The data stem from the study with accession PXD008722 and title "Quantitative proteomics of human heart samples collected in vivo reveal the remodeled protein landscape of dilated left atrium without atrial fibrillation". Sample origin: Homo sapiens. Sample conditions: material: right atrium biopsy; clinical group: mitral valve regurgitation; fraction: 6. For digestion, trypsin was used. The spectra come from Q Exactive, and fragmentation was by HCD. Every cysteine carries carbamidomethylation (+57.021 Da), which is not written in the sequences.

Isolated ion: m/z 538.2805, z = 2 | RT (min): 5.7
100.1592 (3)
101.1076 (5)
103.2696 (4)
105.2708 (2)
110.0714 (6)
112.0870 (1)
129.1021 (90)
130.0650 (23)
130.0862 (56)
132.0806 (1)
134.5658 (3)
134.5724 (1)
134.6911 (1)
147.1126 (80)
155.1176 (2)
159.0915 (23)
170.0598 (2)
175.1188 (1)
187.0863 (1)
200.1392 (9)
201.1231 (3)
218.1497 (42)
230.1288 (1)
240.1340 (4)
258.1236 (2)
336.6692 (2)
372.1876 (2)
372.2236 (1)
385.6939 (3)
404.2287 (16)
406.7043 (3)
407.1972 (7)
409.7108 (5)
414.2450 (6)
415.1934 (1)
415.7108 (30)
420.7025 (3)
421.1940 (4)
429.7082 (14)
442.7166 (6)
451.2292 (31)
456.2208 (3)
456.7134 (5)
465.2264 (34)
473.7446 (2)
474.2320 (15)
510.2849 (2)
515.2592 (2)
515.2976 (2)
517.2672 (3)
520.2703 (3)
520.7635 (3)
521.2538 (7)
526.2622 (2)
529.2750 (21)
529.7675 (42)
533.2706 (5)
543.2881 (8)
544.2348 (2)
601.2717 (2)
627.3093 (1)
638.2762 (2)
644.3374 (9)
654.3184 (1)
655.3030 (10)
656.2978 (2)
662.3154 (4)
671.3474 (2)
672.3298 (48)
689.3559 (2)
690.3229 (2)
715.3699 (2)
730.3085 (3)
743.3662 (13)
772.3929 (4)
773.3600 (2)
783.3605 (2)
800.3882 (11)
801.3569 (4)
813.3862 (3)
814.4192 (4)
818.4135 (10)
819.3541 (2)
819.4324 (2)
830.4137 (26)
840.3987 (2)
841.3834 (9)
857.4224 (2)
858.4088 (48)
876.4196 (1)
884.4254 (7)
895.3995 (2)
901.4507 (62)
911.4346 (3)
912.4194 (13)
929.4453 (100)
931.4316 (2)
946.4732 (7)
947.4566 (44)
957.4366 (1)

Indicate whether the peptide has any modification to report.
None.

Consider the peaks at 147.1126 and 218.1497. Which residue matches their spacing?
The two peaks differ by 71.0371; this matches alanine (A), residue mass 71.0371.

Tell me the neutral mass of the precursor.
It comes to 1074.546 Da, via (m/z − 1.00728) × 2.

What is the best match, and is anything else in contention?
- KEREEWAK (high)

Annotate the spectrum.
* 147.1126 = y1
* 218.1497 = y2
* 404.2287 = y3
* 533.2706 = y4
* 662.3154 = y5
* 818.4135 = y6
* 409.7108 = y6²⁺
* 947.4566 = y7
* 474.2320 = y7²⁺
* 414.2450 = b3
* 543.2881 = b4
* 672.3298 = b5
* 336.6692 = b5²⁺
* 858.4088 = b6
* 429.7082 = b6²⁺
* 929.4453 = b7
* 465.2264 = b7²⁺
* 129.1021 = y1-H2O
* 130.0862 = y1-NH3
* 200.1392 = y2-H2O
* 201.1231 = y2-NH3
* 515.2592 = y4-H2O
* 240.1340 = b2-H2O
* 526.2622 = b4-NH3
* 654.3184 = b5-H2O
* 655.3030 = b5-NH3
* 840.3987 = b6-H2O
* 841.3834 = b6-NH3
* 420.7025 = b6-H2O²⁺
* 421.1940 = b6-NH3²⁺
* 911.4346 = b7-H2O
* 912.4194 = b7-NH3
* 456.2208 = b7-H2O²⁺
* 456.7134 = b7-NH3²⁺
* 101.1076 = a1
* 644.3374 = a5
* 830.4137 = a6
* 901.4507 = a7
* 529.2750 = precursor-H2O²⁺
* 529.7675 = precursor-NH3²⁺
* 230.1288 = int WA-CO
* 258.1236 = int WA
* 415.1934 = int ERE
* 544.2348 = int EREE
* 601.2717 = int REEW
* 112.0870 = immonium R-NH3
* 159.0915 = immonium W

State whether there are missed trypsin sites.
Missed sites: 2, after K1 and R3.

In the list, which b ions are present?
b3, b4, b5, b6 and b7.

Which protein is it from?
Cytochrome b-c1 complex subunit 7 (UQCRB, P14927), residues 103 to 110.